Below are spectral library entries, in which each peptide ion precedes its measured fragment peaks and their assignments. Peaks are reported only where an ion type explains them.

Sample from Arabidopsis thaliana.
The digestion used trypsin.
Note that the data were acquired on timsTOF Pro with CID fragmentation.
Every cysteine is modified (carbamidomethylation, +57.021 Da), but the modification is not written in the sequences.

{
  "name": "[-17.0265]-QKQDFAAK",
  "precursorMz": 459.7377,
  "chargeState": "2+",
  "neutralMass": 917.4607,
  "Mz": [368.198, 436.260, 483.225, 551.290, 630.293, 662.328, 679.354, 683.324, 684.306, 918.480],
  "i": [10, 41, 67, 76, 14, 45, 32, 12, 16, 100],
  "assignment": ["b3", "y4", "b4", "y5", "b5", "y6-NH3", "y6", "b6-H2O", "b6-NH3", "precursor"]
}
How sure: high, 99%

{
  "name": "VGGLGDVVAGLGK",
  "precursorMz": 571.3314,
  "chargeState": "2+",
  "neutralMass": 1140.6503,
  "Mz": [374.245, 408.235, 481.252, 499.257, 544.348, 643.418, 758.457, 815.470, 928.552, 968.561, 1024.599, 1042.591],
  "i": [38, 19, 18, 21, 50, 50, 25, 100, 56, 24, 14, 12],
  "assignment": ["y4", "y9++", "b6-H2O", "b6", "y6", "y7", "y8", "y9", "y10", "y11-NH3", "y12-H2O", "y12"]
}
How sure: high, 99%